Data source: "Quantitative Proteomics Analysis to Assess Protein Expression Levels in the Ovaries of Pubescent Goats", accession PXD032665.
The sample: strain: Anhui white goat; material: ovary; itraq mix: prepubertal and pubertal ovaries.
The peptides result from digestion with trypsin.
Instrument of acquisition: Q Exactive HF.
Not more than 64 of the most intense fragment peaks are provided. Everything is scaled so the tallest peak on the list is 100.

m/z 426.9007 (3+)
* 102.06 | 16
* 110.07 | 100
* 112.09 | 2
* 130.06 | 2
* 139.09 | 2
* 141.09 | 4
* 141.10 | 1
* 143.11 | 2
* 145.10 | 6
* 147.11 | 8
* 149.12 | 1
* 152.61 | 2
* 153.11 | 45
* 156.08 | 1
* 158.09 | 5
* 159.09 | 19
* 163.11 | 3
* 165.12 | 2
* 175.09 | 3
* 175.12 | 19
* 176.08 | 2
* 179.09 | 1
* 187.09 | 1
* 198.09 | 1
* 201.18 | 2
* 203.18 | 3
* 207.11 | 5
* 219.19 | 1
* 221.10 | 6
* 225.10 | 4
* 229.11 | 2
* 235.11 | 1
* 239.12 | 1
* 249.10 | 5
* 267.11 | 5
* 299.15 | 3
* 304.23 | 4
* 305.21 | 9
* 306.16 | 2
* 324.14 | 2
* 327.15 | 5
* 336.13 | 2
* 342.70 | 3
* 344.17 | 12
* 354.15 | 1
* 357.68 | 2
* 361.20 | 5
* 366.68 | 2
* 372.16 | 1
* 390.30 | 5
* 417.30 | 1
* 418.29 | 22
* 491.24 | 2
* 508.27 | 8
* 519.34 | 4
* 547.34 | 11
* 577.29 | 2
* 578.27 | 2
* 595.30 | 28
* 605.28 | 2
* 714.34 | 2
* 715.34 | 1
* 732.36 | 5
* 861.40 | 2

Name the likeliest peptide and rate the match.
[iTRAQ8plex]-IEHSFWR
Assignment confidence: near certain
Other contenders: n/a

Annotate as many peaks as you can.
[(175.12, "y1"), (361.20, "y2"), (508.27, "y3"), (595.30, "y4"), (732.36, "y5"), (366.68, "y5 2+"), (861.40, "y6"), (418.29, "b1"), (547.34, "b2"), (342.70, "b3 2+"), (158.09, "y1-NH3"), (344.17, "y2-NH3"), (491.24, "y3-NH3"), (577.29, "y4-H2O"), (578.27, "y4-NH3"), (714.34, "y5-H2O"), (715.34, "y5-NH3"), (357.68, "y5-H2O 2+"), (390.30, "a1"), (519.34, "a2"), (207.11, "int SF-CO"), (225.10, "int HS"), (235.11, "int SF"), (239.12, "int EH-CO"), (249.10, "int EH-H2O"), (267.11, "int EH"), (372.16, "int HSF"), (102.06, "immonium E"), (110.07, "immonium H"), (112.09, "immonium R-NH3"), (159.09, "immonium W")]

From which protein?
DNA damage-binding protein 1 (DDB1, A0A452ENH1), residues 1068 to 1074.

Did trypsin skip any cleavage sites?
No missed cleavages.

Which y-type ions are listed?
y1, y2, y3, y4, y5 and y6.

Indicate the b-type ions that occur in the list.
b1, b2 and b3.